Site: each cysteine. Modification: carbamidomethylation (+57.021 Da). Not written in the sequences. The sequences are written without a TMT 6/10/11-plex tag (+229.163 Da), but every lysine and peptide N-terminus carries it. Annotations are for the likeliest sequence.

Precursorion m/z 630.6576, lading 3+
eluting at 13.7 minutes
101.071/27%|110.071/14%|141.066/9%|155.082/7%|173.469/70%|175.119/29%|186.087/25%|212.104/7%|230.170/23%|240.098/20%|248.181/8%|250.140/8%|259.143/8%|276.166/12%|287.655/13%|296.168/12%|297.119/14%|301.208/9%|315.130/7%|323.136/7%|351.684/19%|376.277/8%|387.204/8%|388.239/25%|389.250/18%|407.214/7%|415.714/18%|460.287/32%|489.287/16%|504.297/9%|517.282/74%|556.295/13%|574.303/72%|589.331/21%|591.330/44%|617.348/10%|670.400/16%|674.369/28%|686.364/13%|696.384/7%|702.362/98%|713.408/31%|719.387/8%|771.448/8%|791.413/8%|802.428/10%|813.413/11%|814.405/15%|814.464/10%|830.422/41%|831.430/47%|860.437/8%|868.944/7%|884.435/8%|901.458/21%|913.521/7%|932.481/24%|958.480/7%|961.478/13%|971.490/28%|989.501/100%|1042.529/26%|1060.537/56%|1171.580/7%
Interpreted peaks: 175.119 = y_1 +R, 276.166 = y_2 +T, 389.250 = y_3 +L, 460.287 = y_4 +A, 589.331 = y_5 +E, 831.430 = y_7 +QN, 932.481 = y_8 +T, 989.501 = y_9 +G, 1060.537 = y_10 +A, 301.208 = b_1 +A, 388.239 = b_2 +S, 517.282 = b_3 +E, 574.303 = b_4 +G, 702.362 = b_5 +Q, 830.422 = b_6 +Q, 901.458 = b_7 +A, 958.480 = b_8 +G, 259.143 = y_2-NH3, 814.405 = y_7-NH3, 407.214 = y_7-H2O++, 971.490 = y_9-H2O, 1042.529 = y_10-H2O, 1171.580 = y_11-NH3, 556.295 = b_4-H2O, 884.435 = b_7-NH3, 489.287 = a_3, 674.369 = a_5, 802.428 = a_6, 186.087 = int(GQ), 297.119 = int(EGQ-H2O), 315.130 = int(EGQ), 101.071 = imm Q, 230.170 = intact tag
Possible sequences:
1. ASEGQQAGTQNEALTR [high]
Mods: only the fixed ones; Elemental formula: C73[13C]4H129N24[15N]O30; Calculated monoisotopic mass: 1888.9442 Da; Cleavages seen: 14 of 15; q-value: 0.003; Species: Chaetomium thermophilum; Neutral mass: 1888.951 Da; Specificity: one end was not made by the enzyme; Order taken from the database: Q10-N11

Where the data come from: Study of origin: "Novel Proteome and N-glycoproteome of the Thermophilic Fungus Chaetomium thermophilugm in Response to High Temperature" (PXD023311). Sample species: Thermochaetoides thermophila. Conditions of this sample: strain: CGMCC 3.17990; material: mycelium; medium: CCM medium; time: 3 days growth; temperature: 30, 50 and 55 °C mixed in one TMT set; fraction: 1. Protease: trypsin. The spectra come from Q Exactive Plus, and fragmentation was by HCD.